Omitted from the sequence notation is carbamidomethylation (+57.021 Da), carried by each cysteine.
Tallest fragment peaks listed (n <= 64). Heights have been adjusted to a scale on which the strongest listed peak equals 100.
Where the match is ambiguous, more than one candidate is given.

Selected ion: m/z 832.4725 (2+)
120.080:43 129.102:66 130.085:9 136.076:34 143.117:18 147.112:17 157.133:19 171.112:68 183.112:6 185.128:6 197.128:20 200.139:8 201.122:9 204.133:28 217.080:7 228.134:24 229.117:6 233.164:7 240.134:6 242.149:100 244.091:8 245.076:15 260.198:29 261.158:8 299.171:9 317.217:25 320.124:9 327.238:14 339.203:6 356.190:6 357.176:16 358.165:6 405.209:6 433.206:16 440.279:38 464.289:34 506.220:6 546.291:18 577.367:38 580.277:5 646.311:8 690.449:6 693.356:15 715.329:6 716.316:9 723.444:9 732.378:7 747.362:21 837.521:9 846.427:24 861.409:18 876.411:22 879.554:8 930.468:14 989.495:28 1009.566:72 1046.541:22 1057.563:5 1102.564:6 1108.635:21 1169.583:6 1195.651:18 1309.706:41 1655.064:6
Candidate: VAAINSVGDFILFLGK 99%
Theoretical neutral mass: 1662.9345 Da; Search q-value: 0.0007; Protein match: Choline transporter-like protein (MEDL_39731, A0A8S3TC62); Protein's organism: Mytilus edulis; Residues the ladder does not order: V1-A2, G8-D9
Labelled peaks:
ion	m/z
Imm-F	120.080
y1-H2O	129.102
y1-NH3	130.085
a2	143.117
y1	147.112
int. AI-CO	157.133
b2	171.112
int. AI	185.128
int. IN-CO	200.139
y2	204.133
int. IN	228.134
int. FI-CO	233.164
b3	242.149
int. FI	261.158
int. AIN	299.171
y3	317.217
int. GDF	320.124
int. GDFI	433.206
y4	464.289
y5	577.367
y6	690.449
y7	837.521
y9	1009.566
y10	1108.635
y11	1195.651
y12	1309.706

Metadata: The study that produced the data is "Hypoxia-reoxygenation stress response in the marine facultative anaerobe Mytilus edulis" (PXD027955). Taxonomy: Mytilus edulis. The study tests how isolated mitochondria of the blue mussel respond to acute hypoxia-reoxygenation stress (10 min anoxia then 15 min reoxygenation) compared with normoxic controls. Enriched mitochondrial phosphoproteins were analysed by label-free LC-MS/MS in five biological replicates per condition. Experimental condition: material: digestive gland mitochondria; extract: phosphoprotein enrichment; treatment: hypoxia-reoxygenation (10 min anoxia, 15 min reoxygenation). The digestion used trypsin. The instrument was Q Exactive.